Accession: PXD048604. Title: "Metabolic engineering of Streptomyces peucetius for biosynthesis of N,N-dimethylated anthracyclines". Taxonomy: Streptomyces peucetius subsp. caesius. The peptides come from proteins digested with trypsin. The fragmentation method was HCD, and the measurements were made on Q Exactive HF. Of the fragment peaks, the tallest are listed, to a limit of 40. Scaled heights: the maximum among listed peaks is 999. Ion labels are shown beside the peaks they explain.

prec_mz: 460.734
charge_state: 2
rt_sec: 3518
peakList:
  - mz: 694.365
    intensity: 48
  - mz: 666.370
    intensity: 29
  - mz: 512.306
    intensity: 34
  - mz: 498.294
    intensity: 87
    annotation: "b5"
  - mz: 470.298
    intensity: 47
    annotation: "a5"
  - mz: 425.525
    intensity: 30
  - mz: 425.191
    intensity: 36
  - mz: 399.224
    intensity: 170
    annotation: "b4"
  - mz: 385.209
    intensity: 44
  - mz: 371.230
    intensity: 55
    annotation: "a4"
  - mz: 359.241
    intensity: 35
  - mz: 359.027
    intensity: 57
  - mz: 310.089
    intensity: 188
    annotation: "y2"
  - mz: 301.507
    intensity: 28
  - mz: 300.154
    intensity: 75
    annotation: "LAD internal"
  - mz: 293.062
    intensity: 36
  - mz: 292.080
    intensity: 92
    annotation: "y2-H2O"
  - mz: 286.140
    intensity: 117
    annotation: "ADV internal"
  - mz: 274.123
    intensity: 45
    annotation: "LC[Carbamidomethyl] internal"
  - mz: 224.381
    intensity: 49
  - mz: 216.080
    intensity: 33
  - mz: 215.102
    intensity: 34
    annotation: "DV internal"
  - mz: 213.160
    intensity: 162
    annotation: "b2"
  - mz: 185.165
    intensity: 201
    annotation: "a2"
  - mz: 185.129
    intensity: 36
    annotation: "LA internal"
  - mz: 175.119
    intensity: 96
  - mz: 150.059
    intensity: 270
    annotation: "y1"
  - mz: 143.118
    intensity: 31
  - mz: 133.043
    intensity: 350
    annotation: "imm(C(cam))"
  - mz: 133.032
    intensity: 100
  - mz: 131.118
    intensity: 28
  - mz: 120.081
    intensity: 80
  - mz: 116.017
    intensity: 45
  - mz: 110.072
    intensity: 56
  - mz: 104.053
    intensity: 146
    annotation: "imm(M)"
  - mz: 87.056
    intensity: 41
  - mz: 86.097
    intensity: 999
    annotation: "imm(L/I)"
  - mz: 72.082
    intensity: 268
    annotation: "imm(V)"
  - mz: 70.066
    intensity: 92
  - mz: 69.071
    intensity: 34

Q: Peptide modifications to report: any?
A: Yes, carbamidomethylation on C7.

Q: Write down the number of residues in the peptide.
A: 8 amino acid residues.

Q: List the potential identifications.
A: VLADVLC[Carbamidomethyl]M
Estimated confidence: 99%
Other candidates: none

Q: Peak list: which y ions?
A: y1 and y2.